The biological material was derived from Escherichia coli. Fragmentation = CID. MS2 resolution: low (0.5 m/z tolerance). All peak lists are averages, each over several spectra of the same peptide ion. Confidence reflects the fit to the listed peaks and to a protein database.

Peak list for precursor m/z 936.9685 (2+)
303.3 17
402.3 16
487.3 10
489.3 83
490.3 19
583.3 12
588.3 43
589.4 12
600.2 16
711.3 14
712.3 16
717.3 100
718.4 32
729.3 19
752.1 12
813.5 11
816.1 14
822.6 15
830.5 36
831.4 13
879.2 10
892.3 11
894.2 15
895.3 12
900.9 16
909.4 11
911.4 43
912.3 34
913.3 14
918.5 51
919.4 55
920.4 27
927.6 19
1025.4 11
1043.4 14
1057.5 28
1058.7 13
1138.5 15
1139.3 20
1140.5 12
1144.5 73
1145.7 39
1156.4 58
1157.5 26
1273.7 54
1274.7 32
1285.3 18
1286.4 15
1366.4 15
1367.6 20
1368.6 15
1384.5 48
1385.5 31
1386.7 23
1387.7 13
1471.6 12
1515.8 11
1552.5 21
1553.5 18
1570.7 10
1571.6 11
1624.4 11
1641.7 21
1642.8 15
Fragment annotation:
717.3,y7
489.3,y5
1144.5,y11
1156.4,b10
1273.7,y12
1384.5,b12
911.4,b8-18
588.3,y6
1145.7,y11 13C
830.5,y8
718.4,y7 13C
1274.7,y12 13C
1385.5,b12 13C
1057.5,y10
1157.5,b10 13C
1641.7,b15
1367.6,b12-17
1139.3,b10-17
490.3,y5 13C
729.3,b6
303.3,y3
402.3,y4
600.2,b5
712.3,b6-17
822.6,y15^2
1642.8,b15 13C
1138.5,b10-18
1368.6,b12-17 13C
816.1,b7
711.3,b6-18
1043.4,b9
831.4,y8 13C
1058.7,y10 13C
589.4,y6 13C
1140.5,b10-17 13C
1471.6,b13
583.3,b5-17
813.5,y15-18^2 or y8-17
1515.8,y14
1571.6,b14 13C
1025.4,b9-18
487.3,b4
1570.7,b14
First choice: DNQELESLNIEVSVAGR
Probability: 99%
Modified residues: none; Monoisotopic mass: 1871.9225 Da; Intensity explained: 73%; Bond coverage: 13 of 16; Protein's organism: Escherichia coli; Residues whose order the peaks leave open: D1-N2, L8-N9, G16-R17